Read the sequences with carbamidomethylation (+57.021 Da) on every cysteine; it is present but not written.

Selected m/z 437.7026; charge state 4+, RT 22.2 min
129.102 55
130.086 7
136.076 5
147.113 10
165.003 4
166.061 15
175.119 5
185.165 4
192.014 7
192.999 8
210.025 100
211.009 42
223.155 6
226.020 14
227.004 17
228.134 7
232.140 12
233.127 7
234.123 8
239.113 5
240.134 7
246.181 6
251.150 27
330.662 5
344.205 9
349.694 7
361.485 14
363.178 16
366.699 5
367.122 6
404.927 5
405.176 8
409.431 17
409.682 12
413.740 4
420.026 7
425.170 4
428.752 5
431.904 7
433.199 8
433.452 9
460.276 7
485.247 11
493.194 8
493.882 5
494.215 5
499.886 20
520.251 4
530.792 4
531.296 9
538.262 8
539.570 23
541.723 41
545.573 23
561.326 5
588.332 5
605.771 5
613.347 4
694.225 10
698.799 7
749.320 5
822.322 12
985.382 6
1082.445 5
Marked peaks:
| m/z | ion |
|---|---|
| 147.11 | y1 +K |
| 985.38 | y8 |
| 493.19 | y8^2+ |
| 1082.45 | y9 +P |
| 541.72 | y9^2+ |
| 605.77 | y10^2+ +K |
| 698.80 | y12^2+ +GE |
| 749.32 | y13^2+ +T |
| 499.89 | y13^3+ |
| 545.57 | y14^3+ +H |
| 409.43 | y14^4+ |
| 251.15 | b2 +IH |
| 538.26 | b5 +TGE |
| 129.10 | y1-H2O |
| 130.09 | y1-NH3 |
| 520.25 | b5-H2O |
| 223.16 | a2 |
| 433.20 | precursor-H2O^4+ |
| 409.68 | y14^4+ 13C |
| 433.45 | precursor-H2O^4+ 13C |
Possible sequences:
1. IHTGEKPFACNECGK, 99%
PTMs: only the fixed ones
Elemental formula: C73H114N22O24S2
Calculated monoisotopic mass: 1746.7818 Da
Bonds covered: 7 of 14
Protein match: Zinc finger protein 527 (ZNF527, Q8NB42)
Residues: 351-365
Residues the ladder does not order: G4-E5, F8-G14

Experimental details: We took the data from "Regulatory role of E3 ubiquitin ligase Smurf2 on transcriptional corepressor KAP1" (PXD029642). Sample source (organism): Homo sapiens. Digest: trypsin. Fragmentation: HCD; instrument: Q Exactive.